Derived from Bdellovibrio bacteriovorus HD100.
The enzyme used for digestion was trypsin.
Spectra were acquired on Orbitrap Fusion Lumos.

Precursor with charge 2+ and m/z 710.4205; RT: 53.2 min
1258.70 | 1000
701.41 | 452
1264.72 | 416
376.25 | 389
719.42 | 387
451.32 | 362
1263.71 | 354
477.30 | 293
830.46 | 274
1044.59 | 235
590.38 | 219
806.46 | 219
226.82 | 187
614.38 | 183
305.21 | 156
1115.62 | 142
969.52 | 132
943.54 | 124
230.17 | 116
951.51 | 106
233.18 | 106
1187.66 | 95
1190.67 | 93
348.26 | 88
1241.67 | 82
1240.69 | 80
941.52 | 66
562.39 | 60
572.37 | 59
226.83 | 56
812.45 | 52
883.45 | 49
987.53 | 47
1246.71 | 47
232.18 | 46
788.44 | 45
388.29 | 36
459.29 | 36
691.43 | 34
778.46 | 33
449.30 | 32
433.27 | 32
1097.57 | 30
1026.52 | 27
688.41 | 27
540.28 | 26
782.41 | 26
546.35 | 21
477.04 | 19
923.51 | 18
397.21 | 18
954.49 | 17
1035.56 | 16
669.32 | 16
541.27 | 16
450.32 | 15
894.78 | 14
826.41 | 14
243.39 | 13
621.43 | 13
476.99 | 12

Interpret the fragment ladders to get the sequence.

The neutral mass calculated from the precursor m/z 710.4205 and charge 2+ is 1418.826 Da.

The y ladder begins at 19.018 (water plus a proton) and is read from the C-terminus:
y1 451.32: +432.30 = K(+304.21)
y2 614.38: +163.06 = Y
y3 701.41: +87.03 = S
y4 830.46: +129.05 = E
y5 943.54: +113.08 = L/I
y6 1044.59: +101.05 = T
The gap from the last y ion to the whole peptide (MH+) is 375.24, which corresponds to A with the terminal +304.21

The b series is read from the N-terminus and starts from a proton (1.007):
b1 376.25: +375.24 = A with the terminal +304.21
b2 477.30: +101.05 = T
b3 590.38: +113.08 = L/I
b4 719.42: +129.04 = E
b5 806.46: +87.04 = S
b6 969.52: +163.06 = Y
End of the b ladder to MH+ - H2O: 432.30 = K(+304.21)

Peptide match [TMTpro]-ATIESYK[TMTpro]; calc. mass 1418.827 Da. Caveat: nothing in these steps tells L from I.

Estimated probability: 0.99
What each peak is:
- 451.32: y1
- 614.38: y2
- 701.41: y3
- 830.46: y4
- 943.54: y5
- 1044.59: y6
- 376.25: b1
- 477.30: b2
- 590.38: b3
- 719.42: b4
- 806.46: b5
- 969.52: b6
- 812.45: y4-H2O
- 459.29: b2-H2O
- 572.37: b3-H2O
- 788.44: b5-H2O
- 951.51: b6-H2O
- 348.26: a1
- 449.30: a2
- 562.39: a3
- 691.43: a4
- 778.46: a5
- 941.52: a6
- 305.21: intact tag